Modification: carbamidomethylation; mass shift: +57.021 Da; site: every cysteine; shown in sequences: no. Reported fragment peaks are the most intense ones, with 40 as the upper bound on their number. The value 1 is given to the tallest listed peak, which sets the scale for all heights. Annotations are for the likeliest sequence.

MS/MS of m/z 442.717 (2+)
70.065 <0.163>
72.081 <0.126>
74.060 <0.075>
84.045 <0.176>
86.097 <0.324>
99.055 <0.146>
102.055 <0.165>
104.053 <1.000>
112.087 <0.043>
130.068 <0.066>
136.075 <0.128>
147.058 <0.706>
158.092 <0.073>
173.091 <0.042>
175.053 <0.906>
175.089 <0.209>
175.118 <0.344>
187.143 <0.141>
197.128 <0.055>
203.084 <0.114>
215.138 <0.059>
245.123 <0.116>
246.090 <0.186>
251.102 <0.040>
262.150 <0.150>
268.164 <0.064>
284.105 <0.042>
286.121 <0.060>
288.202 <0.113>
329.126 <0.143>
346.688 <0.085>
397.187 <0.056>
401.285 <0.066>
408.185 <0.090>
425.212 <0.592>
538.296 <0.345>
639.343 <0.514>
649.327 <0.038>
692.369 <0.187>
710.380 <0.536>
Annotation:
mz,ion
175.12,y1 +R
262.15,y2 +S
425.21,y3 +Y
538.30,y4 +L
639.34,y5 +T
710.38,y6 +A
175.05,b1 +[Carbamyl]-M
246.09,b2 +A
158.09,y1-NH3
245.12,y2-NH3
408.19,y3-NH3
692.37,y6-H2O
346.69,y6-H2O++
329.13,b3-H2O
147.06,a1
173.09,int AT
187.14,int TL-CO
197.13,int TL-H2O
215.14,int TL
251.10,int YS
74.06,immonium T
86.10,immonium L/I
104.05,immonium M
112.09,immonium R-NH3
136.08,immonium Y
Best hit: [Carbamyl]-MATLYSR 90%
Molecular formula: C37H61N11O12S | Theoretical neutral mass: 883.4222 Da | Matched intensity: 81% | Backbone bonds with an ion: 6 of 6 | Protein: Prostaglandin-H2 D-isomerase (PTGDS, P41222) | Location: 145-151 | Species: Homo sapiens

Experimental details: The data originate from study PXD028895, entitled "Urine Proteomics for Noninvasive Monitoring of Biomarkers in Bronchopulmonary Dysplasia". Sample from Homo sapiens. The sample: material: urine; time: within 72 hours of birth; extract: MStern Blotting tryptic digest. Protein digestion was performed with trypsin. Recorded with HCD fragmentation (instrument: Q Exactive).